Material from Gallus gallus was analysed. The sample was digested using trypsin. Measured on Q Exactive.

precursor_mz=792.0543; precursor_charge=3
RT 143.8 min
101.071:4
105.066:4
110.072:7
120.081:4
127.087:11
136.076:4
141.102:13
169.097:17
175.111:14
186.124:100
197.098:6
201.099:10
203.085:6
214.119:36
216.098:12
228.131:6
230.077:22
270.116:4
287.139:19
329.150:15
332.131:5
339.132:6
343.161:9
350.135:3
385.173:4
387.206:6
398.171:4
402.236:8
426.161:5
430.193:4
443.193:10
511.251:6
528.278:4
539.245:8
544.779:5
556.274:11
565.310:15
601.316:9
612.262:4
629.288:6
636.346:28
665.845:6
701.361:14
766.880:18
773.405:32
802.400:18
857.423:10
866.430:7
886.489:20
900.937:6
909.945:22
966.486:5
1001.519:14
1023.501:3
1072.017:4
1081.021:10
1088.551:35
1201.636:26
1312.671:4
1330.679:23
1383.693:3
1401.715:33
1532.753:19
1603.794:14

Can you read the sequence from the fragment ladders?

The precursor appears at m/z 792.0543 with charge 3+; its neutral mass is 2373.141 Da.

y ladder, read from the C-terminal end, beginning with water plus a proton (19.018):
y? 565.310: +546.292 = a stretch of undetermined residues
y? 636.346: +71.036 = A
y? 773.405: +137.059 = H
y? 886.489: +113.084 = L/I
y? 1001.519: +115.030 = maybe D
y? 1088.551: +87.032 = S
y? 1201.636: +113.085 = L/I
y? 1330.679: +129.043 = E
y? 1401.715: +71.036 = A
y? 1532.753: +131.038 = M
y? 1603.794: +71.041 = A
The whole peptide (MH+) lies 770.35 above the last y ion, matching a stretch of undetermined residues

Starting from a proton (1.007), the b series reads from the N-terminus:
b2 214.119: +213.112 = a gap that may be G + R, or N + V (this step gives no order)
b3 329.150: +115.031 = D
b4 443.193: +114.043 = N
b5 556.274: +113.081 = L/I

The complement of y 1603.794 lies 215.09 from b 556.274: a gap that may be N + T, or Q + S (this step gives no order)

Putting the steps together: <gap 213.112>DNL<gap 215.09>AMAELS<gap 115.030>LHA<gap 546.292>. This is not a full sequence. L stands for leucine or isoleucine, which have the same mass.

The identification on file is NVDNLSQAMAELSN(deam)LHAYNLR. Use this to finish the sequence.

Gap 213.112 -> NV (213.111)
Gap 215.09 -> SQ (215.091)
Gap 115.030 -> N(deam) (115.027)
Gap 546.292 -> YNLR (546.291)
Peptide mass: 2373.138 Da (calculated).

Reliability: almost certain
Peak assignments: 565.310 = y4, 636.346 = y5, 773.405 = y6, 387.206 = y6(2+), 886.489 = y7, 1001.519 = y8, 1088.551 = y9, 544.779 = y9(2+), 1201.636 = y10, 601.316 = y10(2+), 1330.679 = y11, 665.845 = y11(2+), 1401.715 = y12, 701.361 = y12(2+), 1532.753 = y13, 766.880 = y13(2+), 1603.794 = y14, 802.400 = y14(2+), 866.430 = y15(2+), 909.945 = y16(2+), 966.486 = y17(2+), 1023.501 = y18(2+), 1081.021 = y19(2+), 214.119 = b2, 329.150 = b3, 443.193 = b4, 556.274 = b5, 1312.671 = y11-H2O, 1383.693 = y12-H2O, 857.423 = y15-H2O(2+), 900.937 = y16-H2O(2+), 1072.017 = y19-H2O(2+), 426.161 = b4-NH3, 539.245 = b5-NH3, 186.124 = a2, 528.278 = a5, 203.085 = internal AM, 216.098 = internal SQ, 230.077 = internal DN, 343.161 = internal DNL, 430.193 = internal DNLS, 101.071 = imm Q, 110.072 = imm H, 136.076 = imm Y